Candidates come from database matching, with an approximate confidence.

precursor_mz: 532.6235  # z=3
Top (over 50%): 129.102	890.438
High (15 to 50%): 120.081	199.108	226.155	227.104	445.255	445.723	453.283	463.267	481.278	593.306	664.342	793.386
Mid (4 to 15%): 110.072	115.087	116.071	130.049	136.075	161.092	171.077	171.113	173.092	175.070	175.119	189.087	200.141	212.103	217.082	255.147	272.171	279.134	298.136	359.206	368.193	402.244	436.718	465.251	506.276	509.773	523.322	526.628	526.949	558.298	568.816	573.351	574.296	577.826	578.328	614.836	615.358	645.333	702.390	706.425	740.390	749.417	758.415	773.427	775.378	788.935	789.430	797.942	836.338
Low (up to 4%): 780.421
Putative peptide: (-17.03)-QGAKIPKPEASFSPR (99%)
Modifications: cyclisation to pyroglutamate on the N-terminus; Theoretical neutral mass: 1594.8467 Da; Bond coverage: 11 of 14; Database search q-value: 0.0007; Source protein: Inter-alpha-trypsin inhibitor heavy chain H4 (ITIH4, Q14624); Location: 630-644; Stretches of unproven order: Q1-K4
Fragment assignments: 120.081 (imm. F); 175.119 (y1); 199.108 (internal PE-CO); 200.141 (internal AK); 212.103 (a3); 226.155 (internal PK); 227.104 (internal PE); 255.147 (y2-NH3); 272.171 (y2); 359.206 (y3); 368.193 (b4); 402.244 (b8 2+); 436.718 (y8-H2O 2+); 445.723 (y8 2+); 453.283 (a5); 463.267 (b5-H2O); 481.278 (b5); 506.276 (y4); 509.773 (y9 2+); 526.628 (precursor-H2O 3+); 526.949 (precursor-NH3 3+); 558.298 (y10 2+); 578.328 (b6); 593.306 (y5); 614.836 (y11 2+); 664.342 (y6); 706.425 (b7); 775.378 (y7-H2O); 793.386 (y7); 890.438 (y8)

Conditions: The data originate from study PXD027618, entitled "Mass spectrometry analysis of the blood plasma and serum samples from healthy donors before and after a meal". This sample is of Homo sapiens origin. Conditions of this sample: material: blood serum; clinical group: healthy; extract: endogenous peptides (below 10 kDa ultrafiltrate, C18 desalted). The experiment did not involve protease digestion of the sample. Which instrument? Q Exactive HF.